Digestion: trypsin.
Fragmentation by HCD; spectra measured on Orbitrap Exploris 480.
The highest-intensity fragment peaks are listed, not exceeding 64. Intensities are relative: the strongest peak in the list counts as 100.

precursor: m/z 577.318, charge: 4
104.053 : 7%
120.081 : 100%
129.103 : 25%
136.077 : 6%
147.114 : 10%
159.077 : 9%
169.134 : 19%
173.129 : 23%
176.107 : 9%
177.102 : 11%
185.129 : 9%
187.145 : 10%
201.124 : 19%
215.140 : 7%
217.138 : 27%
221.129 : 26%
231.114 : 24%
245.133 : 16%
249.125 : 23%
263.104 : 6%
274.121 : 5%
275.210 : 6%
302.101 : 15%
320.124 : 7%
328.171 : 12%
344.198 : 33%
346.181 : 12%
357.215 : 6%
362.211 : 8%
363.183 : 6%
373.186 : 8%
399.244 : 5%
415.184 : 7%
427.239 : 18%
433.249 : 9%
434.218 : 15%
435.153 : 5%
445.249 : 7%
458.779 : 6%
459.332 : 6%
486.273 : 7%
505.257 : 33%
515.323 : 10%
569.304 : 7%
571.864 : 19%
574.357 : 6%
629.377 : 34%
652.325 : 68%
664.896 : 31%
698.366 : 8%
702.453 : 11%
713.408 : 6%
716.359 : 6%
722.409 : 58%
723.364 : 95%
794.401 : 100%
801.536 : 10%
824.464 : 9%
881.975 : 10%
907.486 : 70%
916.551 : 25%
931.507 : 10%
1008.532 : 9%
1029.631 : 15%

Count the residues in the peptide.
The peptide has 21 residues.

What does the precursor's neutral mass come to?
It comes to 2305.243 Da, via (m/z − 1.00728) × 4.

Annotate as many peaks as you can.
y1 = 147.114, y2 = 275.210, y4 = 459.332, y5 = 574.357, y6 = 702.453, y8 = 916.551, y8 2+ = 458.779, y9 = 1029.631, y9 2+ = 515.323, y10 2+ = 571.864, y11 2+ = 629.377, y12 2+ = 664.896, y13 2+ = 722.409, y15 2+ = 824.464, y16 2+ = 881.975, y17 2+ = 931.507, b2 = 245.133, b3 = 346.181, b4 = 445.249, y1-H2O = 129.103, y13-H2O 2+ = 713.408, b3-H2O = 328.171, b4-H2O = 427.239, b7-H2O = 698.366, a2 = 217.138, int(DAD) = 302.101, int(DGF) = 320.124, int(KDL) = 357.215, int(DADL) = 415.184, int(DGFD) = 435.153, imm(M) = 104.053, imm(F) = 120.081

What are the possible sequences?
LMTVVDGFDADLIDVKDLAKK 99%
Apparently also in the isolation window: FTLAAFAAMGR (2+), giving b2 = 249.125, b3 = 362.211, y3 = 363.183, b4 = 433.249, y4 = 434.218, y5 = 505.257, y6 = 652.325, y7 = 723.364, y8 = 794.401, y9 = 907.486, y10 = 1008.532